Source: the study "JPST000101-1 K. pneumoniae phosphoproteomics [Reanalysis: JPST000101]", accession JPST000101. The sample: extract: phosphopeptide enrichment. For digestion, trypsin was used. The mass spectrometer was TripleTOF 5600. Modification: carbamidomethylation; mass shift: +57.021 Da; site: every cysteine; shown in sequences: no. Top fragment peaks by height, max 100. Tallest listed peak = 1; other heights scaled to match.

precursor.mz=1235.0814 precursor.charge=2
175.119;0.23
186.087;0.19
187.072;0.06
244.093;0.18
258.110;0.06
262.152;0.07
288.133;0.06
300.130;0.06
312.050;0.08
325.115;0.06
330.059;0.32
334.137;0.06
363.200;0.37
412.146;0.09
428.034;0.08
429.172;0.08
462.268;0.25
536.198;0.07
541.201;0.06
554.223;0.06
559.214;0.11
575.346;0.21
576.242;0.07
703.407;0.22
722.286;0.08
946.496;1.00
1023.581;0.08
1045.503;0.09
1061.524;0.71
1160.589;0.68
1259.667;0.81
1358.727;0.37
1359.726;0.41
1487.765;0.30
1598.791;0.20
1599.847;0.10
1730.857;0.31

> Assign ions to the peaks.
175.119 is y1+, 186.087 is b2+, 187.072 is internal GE, 244.093 is internal DQ, 258.110 is internal QE, 262.152 is y2+, 300.130 is b4+, 334.137 is internal GEF, 363.200 is y3+, 412.146 is b5-NH3+, 429.172 is b5+, 462.268 is y4+, 536.198 is internal YDQE, 554.223 is internal FYDQ, 559.214 is b6-NH3+, 575.346 is y5+, 576.242 is b6+, 703.407 is y6+, 722.286 is b7-NH3+, 946.496 is y8+, 1061.524 is y9+, 1160.589 is y10+, 1259.667 is y11+, 1358.727 is y12+, 1359.726 is y12+ isotope, 1487.765 is y13+, 1598.791 is y14-NH3+, 1730.857 is y15+

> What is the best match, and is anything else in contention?
NAGGEFYDQEVVVDNEQLVTSR
Confidence: 99%

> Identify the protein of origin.
Glutamine amidotransferase (B5L96_24620, A0A422Z9V3), residues 133 to 154; number of other genes with the same peptide: 5.

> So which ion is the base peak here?
The ion y8+ accounts for m/z 946.496: the last 8 residues (NEQLVTSR), charge 1+.

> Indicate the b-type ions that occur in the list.
b2, b4, b5 and b6.

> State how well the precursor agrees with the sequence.
The expected m/z is 1235.0801, making the error +1.1 ppm.